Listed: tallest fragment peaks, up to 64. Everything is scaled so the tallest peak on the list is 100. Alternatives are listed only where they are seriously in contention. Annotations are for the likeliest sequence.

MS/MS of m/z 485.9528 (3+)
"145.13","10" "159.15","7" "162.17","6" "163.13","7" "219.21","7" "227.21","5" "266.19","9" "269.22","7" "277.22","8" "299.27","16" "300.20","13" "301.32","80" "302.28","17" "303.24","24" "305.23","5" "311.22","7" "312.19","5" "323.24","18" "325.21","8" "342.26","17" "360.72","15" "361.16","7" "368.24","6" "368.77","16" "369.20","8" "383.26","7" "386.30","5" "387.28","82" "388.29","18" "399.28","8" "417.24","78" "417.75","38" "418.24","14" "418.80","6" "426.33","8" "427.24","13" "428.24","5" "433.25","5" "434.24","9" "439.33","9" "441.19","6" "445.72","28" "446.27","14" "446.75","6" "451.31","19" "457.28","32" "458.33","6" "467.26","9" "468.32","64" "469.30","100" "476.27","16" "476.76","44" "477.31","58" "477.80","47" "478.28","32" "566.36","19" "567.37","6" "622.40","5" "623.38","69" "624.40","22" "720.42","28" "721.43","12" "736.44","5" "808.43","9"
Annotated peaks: b5++ 311.22, b6++ 360.72, y4++ 368.77, b7++ 417.24, y1-H2O 433.25, y1-NH3 434.24, b8++ 445.72, y1 451.31, y2 566.36, y2 13C 567.37, y3 623.38, y3 13C 624.40, b6 720.42, b6 13C 721.43, y4 736.44
Best match: HIEIQVLGDK[iTRAQ8plex] [high]
Elemental formula: C58[13C]7H110N17[15N]O19
Share of listed intensity explained: 26%
Cleavages seen: 5 of 9
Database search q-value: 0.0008
Species: Homo sapiens
Order taken from the database: H1-Q5

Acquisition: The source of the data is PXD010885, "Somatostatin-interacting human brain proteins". organism=Homo sapiens. Conditions of this sample: material: brain frontal lobe extract; clinical group: non-dementia postmortem; extract: streptavidin affinity capture eluate with biotinylated somatostatin peptide baits; mixed baits: SST28, SST14, SST14Δ7–10 control. The proteins had been digested by trypsin. Measured on Orbitrap Fusion ETD (CID). Fragment masses are of low resolution, good to about 0.5 m/z.